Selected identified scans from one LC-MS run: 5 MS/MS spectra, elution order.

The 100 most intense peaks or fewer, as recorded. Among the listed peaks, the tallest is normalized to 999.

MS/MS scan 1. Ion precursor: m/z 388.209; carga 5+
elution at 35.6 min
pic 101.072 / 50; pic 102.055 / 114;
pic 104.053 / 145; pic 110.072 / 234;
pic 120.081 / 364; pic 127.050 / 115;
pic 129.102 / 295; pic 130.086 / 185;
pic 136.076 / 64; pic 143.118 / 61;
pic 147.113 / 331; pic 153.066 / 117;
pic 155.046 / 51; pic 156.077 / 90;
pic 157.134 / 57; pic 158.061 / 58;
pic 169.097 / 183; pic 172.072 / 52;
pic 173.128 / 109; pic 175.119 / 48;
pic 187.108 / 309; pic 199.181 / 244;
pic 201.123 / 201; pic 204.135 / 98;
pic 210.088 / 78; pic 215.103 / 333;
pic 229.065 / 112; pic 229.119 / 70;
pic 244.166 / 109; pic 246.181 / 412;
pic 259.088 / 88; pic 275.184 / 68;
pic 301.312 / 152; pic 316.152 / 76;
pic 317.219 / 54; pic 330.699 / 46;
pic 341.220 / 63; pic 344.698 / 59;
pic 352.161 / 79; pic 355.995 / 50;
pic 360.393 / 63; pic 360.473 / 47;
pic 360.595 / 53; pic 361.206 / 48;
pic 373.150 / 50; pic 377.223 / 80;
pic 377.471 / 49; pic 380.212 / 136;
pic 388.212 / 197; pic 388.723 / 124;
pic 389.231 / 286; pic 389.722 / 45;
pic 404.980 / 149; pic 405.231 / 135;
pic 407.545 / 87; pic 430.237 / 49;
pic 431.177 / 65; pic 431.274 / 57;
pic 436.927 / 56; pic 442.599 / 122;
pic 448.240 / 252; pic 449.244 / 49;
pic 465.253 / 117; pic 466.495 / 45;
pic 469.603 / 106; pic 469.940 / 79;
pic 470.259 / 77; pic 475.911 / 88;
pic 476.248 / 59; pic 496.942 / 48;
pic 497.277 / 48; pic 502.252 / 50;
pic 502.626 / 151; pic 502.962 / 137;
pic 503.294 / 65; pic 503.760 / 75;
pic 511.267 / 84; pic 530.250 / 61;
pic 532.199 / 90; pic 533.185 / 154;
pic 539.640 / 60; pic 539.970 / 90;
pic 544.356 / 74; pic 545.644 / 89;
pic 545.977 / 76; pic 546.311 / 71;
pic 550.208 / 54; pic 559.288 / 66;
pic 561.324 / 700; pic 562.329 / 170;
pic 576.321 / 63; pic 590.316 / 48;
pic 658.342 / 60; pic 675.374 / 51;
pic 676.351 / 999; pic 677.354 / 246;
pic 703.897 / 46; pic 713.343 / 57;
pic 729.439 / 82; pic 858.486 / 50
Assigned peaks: 147.113 y1, 431.274 y3, 544.356 y4, 729.439 y6, 858.486 y7, 465.253 y8²⁺, 703.897 y12²⁺, 469.603 y12³⁺, 502.626 y13³⁺, 545.644 y14³⁺, 172.072 b2, 129.102 y1-H2O, 130.086 y1-NH3, 155.046 b2-NH3, 101.072 immonium Q, 102.055 immonium E, 104.053 immonium M, 110.072 immonium H, 469.940 y12³⁺ M+1, 502.962 y13³⁺ M+1, 503.294 y13³⁺ M+2, 545.977 y14³⁺ M+1, 546.311 y14³⁺ M+2
Putative IDs:
1. GNMEVARIHAENAIRQK, high, 99%
Formula: C80H137N29O25S; Calculated monoisotopic mass: 1936.0061 Da; Explained intensity: 22%; Cleavages seen: 10 of 16

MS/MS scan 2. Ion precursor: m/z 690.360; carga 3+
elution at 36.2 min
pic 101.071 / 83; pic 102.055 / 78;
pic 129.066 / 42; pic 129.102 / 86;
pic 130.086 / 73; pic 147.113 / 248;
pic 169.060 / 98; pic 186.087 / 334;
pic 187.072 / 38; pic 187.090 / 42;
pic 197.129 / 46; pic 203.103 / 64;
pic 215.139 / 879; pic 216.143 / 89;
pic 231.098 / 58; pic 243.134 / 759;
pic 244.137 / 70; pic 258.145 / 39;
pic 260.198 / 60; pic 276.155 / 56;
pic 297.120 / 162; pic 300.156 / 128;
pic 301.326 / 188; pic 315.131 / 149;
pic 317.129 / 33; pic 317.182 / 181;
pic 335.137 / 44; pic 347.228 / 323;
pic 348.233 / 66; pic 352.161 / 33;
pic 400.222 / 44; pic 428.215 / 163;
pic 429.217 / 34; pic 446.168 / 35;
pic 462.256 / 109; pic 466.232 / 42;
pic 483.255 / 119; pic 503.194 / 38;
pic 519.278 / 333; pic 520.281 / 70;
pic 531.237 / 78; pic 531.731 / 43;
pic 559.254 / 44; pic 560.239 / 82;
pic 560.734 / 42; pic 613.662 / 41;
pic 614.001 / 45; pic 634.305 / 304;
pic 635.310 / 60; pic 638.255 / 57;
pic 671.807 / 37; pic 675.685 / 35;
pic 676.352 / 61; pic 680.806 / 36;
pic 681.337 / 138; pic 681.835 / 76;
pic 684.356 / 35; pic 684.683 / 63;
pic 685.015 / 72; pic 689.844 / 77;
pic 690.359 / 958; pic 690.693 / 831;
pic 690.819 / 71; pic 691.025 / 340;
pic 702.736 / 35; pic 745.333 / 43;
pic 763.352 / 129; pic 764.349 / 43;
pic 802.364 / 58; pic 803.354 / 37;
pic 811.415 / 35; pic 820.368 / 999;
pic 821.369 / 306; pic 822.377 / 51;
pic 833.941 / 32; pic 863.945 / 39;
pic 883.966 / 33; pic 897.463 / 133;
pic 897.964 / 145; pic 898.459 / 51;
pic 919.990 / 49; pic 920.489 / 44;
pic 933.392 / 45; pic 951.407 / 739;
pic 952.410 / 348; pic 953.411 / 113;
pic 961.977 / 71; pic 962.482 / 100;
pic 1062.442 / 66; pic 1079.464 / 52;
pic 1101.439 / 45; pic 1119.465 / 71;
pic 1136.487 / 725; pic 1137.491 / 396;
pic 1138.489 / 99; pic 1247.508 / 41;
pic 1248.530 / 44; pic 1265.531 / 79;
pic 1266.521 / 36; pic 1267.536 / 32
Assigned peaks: 147.113 y1, 276.155 y2, 203.103 y3²⁺, 634.305 y5, 919.990 y17²⁺, 613.662 y17³⁺, 231.098 b2, 519.278 b11²⁺, 897.463 b17²⁺, 961.977 b18²⁺, 129.102 y1-H2O, 130.086 y1-NH3, 258.145 y2-H2O, 811.415 y15-NH3²⁺, 684.683 precursor-NH3³⁺, 690.359 precursor³⁺, 101.071 immonium Q, 102.055 immonium E, 614.001 y17³⁺ M+1, 635.310 y5 M+1, 685.015 precursor-NH3³⁺ M+1, 690.693 precursor³⁺ M+1, 691.025 precursor³⁺ M+2, 897.964 b17²⁺ M+1, 898.459 b17²⁺ M+2, 920.489 y17²⁺ M+1, 962.482 b18²⁺ M+1
Putative IDs:
1. TELSPRPGAAGRELTQEEK, high, 99%
Formula: C86H145N27O32; Calculated monoisotopic mass: 2068.0549 Da; Explained intensity: 31%; Cleavages seen: 6 of 18

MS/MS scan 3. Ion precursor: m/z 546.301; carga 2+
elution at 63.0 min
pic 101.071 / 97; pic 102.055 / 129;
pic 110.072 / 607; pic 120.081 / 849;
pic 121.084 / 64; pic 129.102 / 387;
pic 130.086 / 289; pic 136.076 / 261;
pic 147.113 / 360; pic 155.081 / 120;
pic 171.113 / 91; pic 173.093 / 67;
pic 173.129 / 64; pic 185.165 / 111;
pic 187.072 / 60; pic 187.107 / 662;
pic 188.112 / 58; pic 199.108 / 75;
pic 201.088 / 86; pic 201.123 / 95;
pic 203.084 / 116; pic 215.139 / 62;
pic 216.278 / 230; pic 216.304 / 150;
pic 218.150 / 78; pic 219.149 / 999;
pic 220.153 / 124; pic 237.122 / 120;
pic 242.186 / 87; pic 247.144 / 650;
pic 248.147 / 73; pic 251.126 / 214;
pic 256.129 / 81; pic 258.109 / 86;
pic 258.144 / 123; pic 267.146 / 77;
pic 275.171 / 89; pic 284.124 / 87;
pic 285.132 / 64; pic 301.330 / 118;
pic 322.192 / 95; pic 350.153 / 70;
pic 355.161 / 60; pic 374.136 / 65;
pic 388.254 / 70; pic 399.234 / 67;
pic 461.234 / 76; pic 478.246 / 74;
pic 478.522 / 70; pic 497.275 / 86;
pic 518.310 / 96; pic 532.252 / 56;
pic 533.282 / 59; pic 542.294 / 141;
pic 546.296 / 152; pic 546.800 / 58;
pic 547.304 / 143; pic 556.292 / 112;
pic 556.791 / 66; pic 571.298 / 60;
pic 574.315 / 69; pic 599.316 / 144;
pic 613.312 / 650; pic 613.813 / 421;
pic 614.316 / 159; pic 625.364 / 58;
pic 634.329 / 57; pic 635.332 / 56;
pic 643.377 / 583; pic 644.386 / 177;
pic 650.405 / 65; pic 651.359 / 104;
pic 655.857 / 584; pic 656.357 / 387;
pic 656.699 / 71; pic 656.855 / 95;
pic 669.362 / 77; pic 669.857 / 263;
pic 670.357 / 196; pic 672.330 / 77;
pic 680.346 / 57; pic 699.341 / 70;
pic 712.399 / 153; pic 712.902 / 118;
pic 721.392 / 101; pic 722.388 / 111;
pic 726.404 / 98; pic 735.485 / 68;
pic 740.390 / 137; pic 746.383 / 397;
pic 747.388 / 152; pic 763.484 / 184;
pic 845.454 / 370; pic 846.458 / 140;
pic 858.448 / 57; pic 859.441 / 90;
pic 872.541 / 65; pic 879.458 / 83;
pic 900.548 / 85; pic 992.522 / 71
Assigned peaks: 147.113 y1, 275.171 y2, 388.254 y3, 643.377 y6, 322.192 y6²⁺, 746.383 y7, 845.454 y8, 992.522 y9, 247.144 b2, 129.102 y1-H2O, 130.086 y1-NH3, 258.144 y2-NH3, 625.364 y6-H2O, 219.149 a2, 546.296 precursor²⁺, 256.129 int PGT, 350.153 int FVC, 101.071 immonium Q, 120.081 immonium F, 121.084 immonium F M+1, 220.153 a2 M+1, 248.147 b2 M+1, 546.800 precursor²⁺ M+1, 644.386 y6 M+1, 747.388 y7 M+1, 846.458 y8 M+1
Putative IDs:
1. VFVCPGTLQK, high, 99%
Formula: C50H82N12O13S; Calculated monoisotopic mass: 1090.5845 Da; Explained intensity: 39%; Cleavages seen: 7 of 9
Probably mixed in: TYRGM[Oxidation]TPGEAEIHFLENAK, 4+, precursor 545.77. Ions: 218.150 y2, 461.234 y4, 574.315 y5, 721.392 y6, 858.448 y7

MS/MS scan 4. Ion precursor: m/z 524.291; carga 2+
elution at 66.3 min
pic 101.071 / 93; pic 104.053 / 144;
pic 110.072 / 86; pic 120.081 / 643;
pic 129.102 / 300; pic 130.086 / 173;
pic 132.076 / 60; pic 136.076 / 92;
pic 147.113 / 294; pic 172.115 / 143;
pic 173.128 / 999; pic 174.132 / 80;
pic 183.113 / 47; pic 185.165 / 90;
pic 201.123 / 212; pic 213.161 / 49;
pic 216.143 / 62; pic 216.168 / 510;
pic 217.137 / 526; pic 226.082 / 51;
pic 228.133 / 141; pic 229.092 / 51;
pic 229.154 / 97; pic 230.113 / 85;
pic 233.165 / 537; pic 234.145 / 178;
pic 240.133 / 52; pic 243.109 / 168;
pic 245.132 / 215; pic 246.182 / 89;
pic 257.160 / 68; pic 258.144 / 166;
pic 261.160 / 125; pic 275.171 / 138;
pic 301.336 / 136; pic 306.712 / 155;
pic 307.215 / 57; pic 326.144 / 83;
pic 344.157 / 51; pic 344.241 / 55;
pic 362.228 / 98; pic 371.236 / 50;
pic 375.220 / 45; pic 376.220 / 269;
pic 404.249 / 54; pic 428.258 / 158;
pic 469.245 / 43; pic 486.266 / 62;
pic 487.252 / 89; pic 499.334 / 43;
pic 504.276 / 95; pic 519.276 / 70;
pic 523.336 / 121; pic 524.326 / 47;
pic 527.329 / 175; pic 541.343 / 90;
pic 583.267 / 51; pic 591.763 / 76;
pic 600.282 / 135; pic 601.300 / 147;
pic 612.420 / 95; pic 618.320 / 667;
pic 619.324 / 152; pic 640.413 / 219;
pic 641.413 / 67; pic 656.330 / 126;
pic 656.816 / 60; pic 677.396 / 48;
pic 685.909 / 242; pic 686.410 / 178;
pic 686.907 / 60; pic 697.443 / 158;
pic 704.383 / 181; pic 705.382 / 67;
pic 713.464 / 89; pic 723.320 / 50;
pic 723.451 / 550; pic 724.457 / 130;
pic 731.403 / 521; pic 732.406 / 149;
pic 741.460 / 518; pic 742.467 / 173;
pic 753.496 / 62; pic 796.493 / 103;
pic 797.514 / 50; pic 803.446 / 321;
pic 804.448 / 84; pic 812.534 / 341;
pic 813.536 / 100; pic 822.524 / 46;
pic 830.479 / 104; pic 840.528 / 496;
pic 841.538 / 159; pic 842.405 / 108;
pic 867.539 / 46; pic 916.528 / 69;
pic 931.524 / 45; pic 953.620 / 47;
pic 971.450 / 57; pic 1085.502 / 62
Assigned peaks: 147.113 y1, 246.182 y2, 375.220 y3, 704.383 y6, 803.446 y7, 916.528 y8, 245.132 b2, 129.102 y1-H2O, 130.086 y1-NH3, 229.154 y2-NH3, 217.137 a2, 104.053 immonium M, 705.382 y6 M+1, 804.448 y7 M+1
Putative IDs:
1. MLVSEIEVK, fairly high, 90%
Formula: C46H82N10O15S; Calculated monoisotopic mass: 1046.5682 Da; Explained intensity: 16%; Cleavages seen: 6 of 8

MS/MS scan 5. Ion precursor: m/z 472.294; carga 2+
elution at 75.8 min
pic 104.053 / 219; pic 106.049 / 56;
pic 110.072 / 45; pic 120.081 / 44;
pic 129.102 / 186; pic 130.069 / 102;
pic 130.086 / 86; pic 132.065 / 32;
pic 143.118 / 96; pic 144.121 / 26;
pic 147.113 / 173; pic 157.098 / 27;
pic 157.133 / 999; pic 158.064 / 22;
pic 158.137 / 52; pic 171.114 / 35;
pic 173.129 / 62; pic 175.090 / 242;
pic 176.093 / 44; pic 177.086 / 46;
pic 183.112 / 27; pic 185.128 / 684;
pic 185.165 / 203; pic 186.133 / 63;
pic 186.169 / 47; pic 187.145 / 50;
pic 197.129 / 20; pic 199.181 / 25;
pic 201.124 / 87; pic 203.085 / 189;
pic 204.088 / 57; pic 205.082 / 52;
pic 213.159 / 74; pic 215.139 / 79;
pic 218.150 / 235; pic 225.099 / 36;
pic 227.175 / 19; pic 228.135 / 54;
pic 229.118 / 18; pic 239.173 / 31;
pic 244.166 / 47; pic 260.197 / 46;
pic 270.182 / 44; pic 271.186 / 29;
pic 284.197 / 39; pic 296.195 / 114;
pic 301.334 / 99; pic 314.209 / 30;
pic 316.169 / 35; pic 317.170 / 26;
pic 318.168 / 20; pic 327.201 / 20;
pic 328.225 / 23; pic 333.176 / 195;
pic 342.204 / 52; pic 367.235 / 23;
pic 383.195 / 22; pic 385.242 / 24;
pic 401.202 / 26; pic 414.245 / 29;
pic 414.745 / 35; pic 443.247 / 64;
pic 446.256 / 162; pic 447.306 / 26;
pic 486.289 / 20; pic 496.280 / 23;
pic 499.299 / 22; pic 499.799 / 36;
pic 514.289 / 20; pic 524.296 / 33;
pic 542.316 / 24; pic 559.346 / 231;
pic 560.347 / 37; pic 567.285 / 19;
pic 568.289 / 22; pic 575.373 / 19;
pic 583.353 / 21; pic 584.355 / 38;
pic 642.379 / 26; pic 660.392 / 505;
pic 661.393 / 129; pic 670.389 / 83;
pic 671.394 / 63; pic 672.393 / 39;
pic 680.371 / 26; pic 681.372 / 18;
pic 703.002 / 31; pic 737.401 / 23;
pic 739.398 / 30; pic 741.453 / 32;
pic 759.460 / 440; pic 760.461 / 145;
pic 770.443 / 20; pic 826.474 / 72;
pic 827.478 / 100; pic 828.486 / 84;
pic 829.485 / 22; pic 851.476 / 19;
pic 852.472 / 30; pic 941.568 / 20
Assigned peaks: 147.113 y1, 218.150 y2, 333.176 y3, 446.256 y4, 559.346 y5, 660.392 y6, 759.460 y7, 185.128 b2, 284.197 b3, 385.242 b4, 129.102 y1-H2O, 130.086 y1-NH3, 201.124 y2-NH3, 542.316 y5-NH3, 642.379 y6-H2O, 741.453 y7-H2O, 367.235 b4-H2O, 157.133 a2, 185.165 int LV-CO, 187.145 int TL-CO, 197.129 int TL-H2O, 199.181 int LL-CO, 213.159 int LV, 215.139 int TL, 227.175 int LL, 229.118 int LD, 296.195 int LVT-H2O, 314.209 int LVT, 328.225 int TLL, 342.204 int LLD, 443.247 int TLLD, 158.137 a2 M+1, 186.133 b2 M+1, 186.169 int LV-CO M+1, 560.347 y5 M+1, 661.393 y6 M+1, 760.461 y7 M+1
Putative IDs:
1. ALVTLLDAK, high, 99%
Formula: C43H78N10O13; Calculated monoisotopic mass: 942.5750 Da; Explained intensity: 64%; Cleavages seen: 7 of 8
Probably mixed in: MALVGLGVSHSVLK, 3+, precursor 470.94. Ions: 203.085 b2, 260.197 y2, 316.169 b3, 583.353 y5, 670.389 y6, 826.474 y8

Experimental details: Source organism: Mus musculus. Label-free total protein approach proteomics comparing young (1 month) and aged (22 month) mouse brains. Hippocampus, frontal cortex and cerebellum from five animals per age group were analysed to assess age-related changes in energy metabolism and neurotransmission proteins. Recorded for this sample: strain: C57BL/10J; extract: SDS lysate, MED FASP LysC and trypsin digest. The digest was prepared with trypsin. Data were collected with HCD fragmentation on Q Exactive HF.